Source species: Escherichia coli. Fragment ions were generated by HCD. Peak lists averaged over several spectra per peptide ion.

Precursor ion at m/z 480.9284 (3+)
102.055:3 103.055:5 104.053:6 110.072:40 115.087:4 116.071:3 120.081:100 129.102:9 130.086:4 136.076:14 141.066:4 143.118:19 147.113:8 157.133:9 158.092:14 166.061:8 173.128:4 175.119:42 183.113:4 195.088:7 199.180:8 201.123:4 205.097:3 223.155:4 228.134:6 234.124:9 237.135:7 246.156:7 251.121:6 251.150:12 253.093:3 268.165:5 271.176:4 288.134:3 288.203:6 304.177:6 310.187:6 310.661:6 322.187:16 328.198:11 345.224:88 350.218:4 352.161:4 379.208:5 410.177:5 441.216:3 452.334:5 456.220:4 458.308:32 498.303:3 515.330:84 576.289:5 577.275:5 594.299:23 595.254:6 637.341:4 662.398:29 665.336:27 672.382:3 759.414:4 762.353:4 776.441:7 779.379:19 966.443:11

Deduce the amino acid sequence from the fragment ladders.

The 3+ precursor at m/z 480.9284 corresponds to a neutral mass of 1439.763 Da.

The y-ion series, read from the C-terminus, with a start of 19.018 (water plus a proton):
y1 175.119: +156.101 = R
y2 288.203: +113.084 = L/I
y3 345.224: +57.021 = G
y4 458.308: +113.084 = L/I
y5 515.330: +57.022 = G
y6 662.398: +147.068 = F
y7 776.441: +114.043 = N
Delta (MH+ - last y): 664.33 = a gap of unknown composition

b ions: N-terminus first, starting mass one proton (1.007):
b ion 322.187: +321.180 = a gap of unknown composition
b ion 379.208: +57.021 = G
b ion 594.299: +215.091 = a gap, perhaps N + T, or Q + S
b ion 665.336: +71.037 = A
b ion 779.379: +114.043 = N

Putting the steps together: [321.180]G[215.091]ANFGLGLR. This is not a full sequence. L stands for leucine or isoleucine, which have the same mass.

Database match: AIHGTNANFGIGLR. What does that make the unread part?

The gap of 321.180 is AIH, calculated 321.180.
The gap of 215.091 is TN, calculated 215.091.
Whole peptide: calculated 1439.763 Da, measured 1439.763.

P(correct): 99%
Fragment annotation: Imm-H 110.07, Imm-F 120.08, a2 157.13, y1-NH3 158.09, y1 175.12, internal-HG 195.09, internal-FG 205.10, internal-IH-CO 223.16, internal-GIG 228.13, internal-IH 251.15, y2-NH3 271.18, y2 288.20, b3-H2O 304.18, b3 322.19, y3-NH3 328.20, y3 345.22, b4 379.21, internal-HGTN 410.18, y4 458.31, y5-NH3 498.30, y5 515.33, b6-H2O 576.29, b6 594.30, a7 637.34, y6 662.40, b7 665.34, y7-NH3 759.41, b8-NH3 762.35, y7 776.44, b8 779.38, b10-NH3 966.44